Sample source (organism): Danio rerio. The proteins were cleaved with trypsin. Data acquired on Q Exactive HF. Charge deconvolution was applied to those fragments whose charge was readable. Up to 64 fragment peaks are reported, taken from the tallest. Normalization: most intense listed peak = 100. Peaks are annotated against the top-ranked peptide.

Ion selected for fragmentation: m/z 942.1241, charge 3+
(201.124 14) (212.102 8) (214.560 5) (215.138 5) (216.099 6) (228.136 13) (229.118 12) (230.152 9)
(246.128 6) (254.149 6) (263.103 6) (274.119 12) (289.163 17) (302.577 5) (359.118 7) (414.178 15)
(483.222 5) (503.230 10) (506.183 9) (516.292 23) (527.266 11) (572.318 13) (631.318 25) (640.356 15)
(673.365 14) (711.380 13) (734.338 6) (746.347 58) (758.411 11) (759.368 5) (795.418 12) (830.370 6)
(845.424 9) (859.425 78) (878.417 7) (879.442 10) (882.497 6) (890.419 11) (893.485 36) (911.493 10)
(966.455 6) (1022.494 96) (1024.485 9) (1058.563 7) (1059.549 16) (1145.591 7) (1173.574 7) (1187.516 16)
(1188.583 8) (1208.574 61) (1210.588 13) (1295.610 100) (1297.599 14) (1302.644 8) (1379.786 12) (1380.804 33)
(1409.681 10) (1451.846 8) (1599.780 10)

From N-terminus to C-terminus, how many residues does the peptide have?
23 amino acid residues.

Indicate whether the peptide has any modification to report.
The answer is no.

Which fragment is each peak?
y2 +NR 289.163 | y4 +NI 516.292 | y5 +D 631.318 | y6 +D 746.347 | y7 +L 859.425 | y8 +Y 1022.494 | y9 +W 1208.574 | y10 +S 1295.610 | b3 +EFH 414.178 | b4 +L 527.266 | b5 +L 640.356 | b6 +A 711.380 | b8 +TV 911.493 | b9 +F 1058.563 | b11 +DE 1302.644 | y8-NH3++ 503.230 | b8-H2O 893.485 | b14-NH3 1599.780 | internal TV 201.124 | internal NL 228.136 | internal LD 229.118 | internal FD 263.103 | internal SW 274.119 | internal DEN 359.118

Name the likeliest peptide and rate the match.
{"EFHLLATVFDENLSWYLDDNINR": 0.99}

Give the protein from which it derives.
ferroxidase (cp, Q7ZU12), residues 590 to 612.

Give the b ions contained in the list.
b3, b4, b5, b6, b8, b9 and b11.

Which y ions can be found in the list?
y2, y4, y5, y6, y7, y8, y9 and y10.